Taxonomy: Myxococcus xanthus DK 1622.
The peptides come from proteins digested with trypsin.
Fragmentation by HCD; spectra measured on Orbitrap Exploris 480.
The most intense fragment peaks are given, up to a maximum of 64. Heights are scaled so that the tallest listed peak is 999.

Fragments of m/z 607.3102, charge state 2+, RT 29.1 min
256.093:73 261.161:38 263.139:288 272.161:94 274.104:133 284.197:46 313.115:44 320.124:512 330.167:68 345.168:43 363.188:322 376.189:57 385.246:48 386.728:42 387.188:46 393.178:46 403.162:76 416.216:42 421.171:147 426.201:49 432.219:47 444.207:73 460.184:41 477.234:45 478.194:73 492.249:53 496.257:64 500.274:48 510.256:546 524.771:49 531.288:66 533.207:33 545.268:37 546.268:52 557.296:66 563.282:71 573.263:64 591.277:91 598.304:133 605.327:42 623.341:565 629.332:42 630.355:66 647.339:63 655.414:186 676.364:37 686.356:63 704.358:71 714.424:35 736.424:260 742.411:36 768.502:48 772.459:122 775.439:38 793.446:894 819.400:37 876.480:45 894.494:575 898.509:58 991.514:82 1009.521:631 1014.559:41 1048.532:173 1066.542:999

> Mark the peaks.
256.093: int(GDT-H2O) | 261.161: int(LF) | 272.161: int(TGL) | 274.104: int(GDT) | 284.197: int(GLL) | 320.124: b3 | 363.188: y3 | 376.189: int(LFD) | 385.246: int(TGLL) | 387.188: int(DTGL) | 393.178: a4 | 403.162: b4-H2O | 421.171: b4 | 460.184: b5-H2O | 477.234: int(LFDT) | 478.194: b5 | 492.249: y4-H2O | 496.257: y9-H2O 2+ | 510.256: y4 | 524.771: y10-H2O 2+ | 563.282: a6 | 573.263: b6-H2O | 591.277: b6 | 598.304: precursor-H2O 2+ | 605.327: y5-H2O | 623.341: y5 | 676.364: a7 | 686.356: b7-H2O | 704.358: b7 | 736.424: y6 | 775.439: y7-H2O | 793.446: y7 | 876.480: y8-H2O | 894.494: y8 | 991.514: y9-H2O | 1009.521: y9 | 1048.532: y10-H2O | 1066.542: y10

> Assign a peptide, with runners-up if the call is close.
FGDTGLLFDTK [99%]

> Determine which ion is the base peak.
What appears at m/z 1066.542 is y10, namely the last 10 residues (GDTGLLFDTK), charge 1+.